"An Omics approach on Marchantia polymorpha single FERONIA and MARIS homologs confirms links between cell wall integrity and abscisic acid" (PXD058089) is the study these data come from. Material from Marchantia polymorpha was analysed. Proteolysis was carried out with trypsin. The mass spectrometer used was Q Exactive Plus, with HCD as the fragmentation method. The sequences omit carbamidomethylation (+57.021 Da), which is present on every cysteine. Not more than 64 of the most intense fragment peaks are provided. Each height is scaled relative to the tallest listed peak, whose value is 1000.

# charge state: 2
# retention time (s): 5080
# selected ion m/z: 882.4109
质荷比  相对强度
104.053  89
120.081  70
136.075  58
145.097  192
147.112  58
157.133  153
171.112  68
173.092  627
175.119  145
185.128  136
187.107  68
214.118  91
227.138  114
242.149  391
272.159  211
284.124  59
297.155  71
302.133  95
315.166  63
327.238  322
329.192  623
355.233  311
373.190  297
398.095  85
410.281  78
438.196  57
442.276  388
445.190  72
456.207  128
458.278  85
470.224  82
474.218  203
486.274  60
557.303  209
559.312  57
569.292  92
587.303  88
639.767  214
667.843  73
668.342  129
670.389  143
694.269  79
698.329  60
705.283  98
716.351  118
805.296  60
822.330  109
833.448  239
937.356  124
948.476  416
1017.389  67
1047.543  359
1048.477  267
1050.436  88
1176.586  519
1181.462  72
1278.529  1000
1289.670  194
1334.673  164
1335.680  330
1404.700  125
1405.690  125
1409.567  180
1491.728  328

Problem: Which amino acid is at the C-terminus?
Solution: K = lysine.

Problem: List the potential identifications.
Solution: {"AIGLMPMIDQGEMDDK": "90%"}

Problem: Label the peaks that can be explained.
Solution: 104.053: M immonium | 147.112: y1 | 157.133: a2 | 185.128: b2 | 242.149: b3 | 327.238: a4 | 355.233: b4 | 458.278: a5 | 486.274: b5 | 639.767: y11 2+ | 694.269: y6 | 705.283: y12 2+ | 805.296: y7-NH3 | 822.330: y7 | 937.356: y8 | 1050.436: y9 | 1278.529: y11 | 1409.567: y12

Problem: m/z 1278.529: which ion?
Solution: At m/z 1278.529 the ion is y11, which denotes the last 11 residues (PMIDQGEMDDK), charge 1+.

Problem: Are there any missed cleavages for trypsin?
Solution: Zero.